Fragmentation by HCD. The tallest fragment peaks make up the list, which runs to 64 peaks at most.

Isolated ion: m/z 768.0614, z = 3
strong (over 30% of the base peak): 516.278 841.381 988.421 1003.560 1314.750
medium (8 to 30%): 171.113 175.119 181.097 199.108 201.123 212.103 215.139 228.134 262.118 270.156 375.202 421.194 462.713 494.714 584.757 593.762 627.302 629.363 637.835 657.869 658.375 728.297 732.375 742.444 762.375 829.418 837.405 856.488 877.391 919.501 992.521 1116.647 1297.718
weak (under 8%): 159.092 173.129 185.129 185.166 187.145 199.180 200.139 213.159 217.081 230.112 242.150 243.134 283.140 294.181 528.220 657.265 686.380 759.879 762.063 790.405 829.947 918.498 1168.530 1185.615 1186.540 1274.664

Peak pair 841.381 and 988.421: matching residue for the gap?
Gap 147.040: methionine (M) with oxidation, residue mass 147.035.

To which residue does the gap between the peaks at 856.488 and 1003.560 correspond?
It works out to 147.072, which fits phenylalanine (F) (residue mass 147.068).

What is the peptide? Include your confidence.
FDHGAEAIM(+15.99)PTIFNLIPNSAK [99%]

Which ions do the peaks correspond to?
m/z 171.113: internal PT-CO
m/z 181.097: internal PT-H2O
m/z 185.129: internal AI
m/z 187.145: internal TI-CO
m/z 199.108: internal PT
m/z 200.139: y2-H2O
m/z 201.123: y2-NH3
m/z 212.103: internal PN
m/z 215.139: internal TI
m/z 228.134: internal NL
m/z 262.118: internal FN
m/z 375.202: internal IFN
m/z 421.194: b8++
m/z 494.714: b9++
m/z 516.278: y5
m/z 528.220: b5
m/z 584.757: b11-H2O++
m/z 593.762: b11++
m/z 629.363: y6
m/z 657.265: b6
m/z 657.869: y12++
m/z 658.375: y12++ M+1
m/z 728.297: b7
m/z 742.444: y7
m/z 762.063: precursor-H2O+++
m/z 762.375: precursor-NH3+++
m/z 837.405: b15++
m/z 841.381: b8
m/z 856.488: y8
m/z 988.421: b9
m/z 1003.560: y9
m/z 1116.647: y10
m/z 1168.530: b11-H2O
m/z 1186.540: b11
m/z 1297.718: y12-NH3
m/z 1314.750: y12

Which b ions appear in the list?
b5, b6, b7, b8, b9, b11 and b15.

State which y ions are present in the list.
y5, y6, y7, y8, y9, y10 and y12.

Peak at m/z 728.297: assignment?
m/z 728.297 is identified as b7, representing the first 7 residues (FDHGAEA), charge 1+.

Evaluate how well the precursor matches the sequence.
The deviation from the calculated m/z of 768.0561 is +7.0 ppm.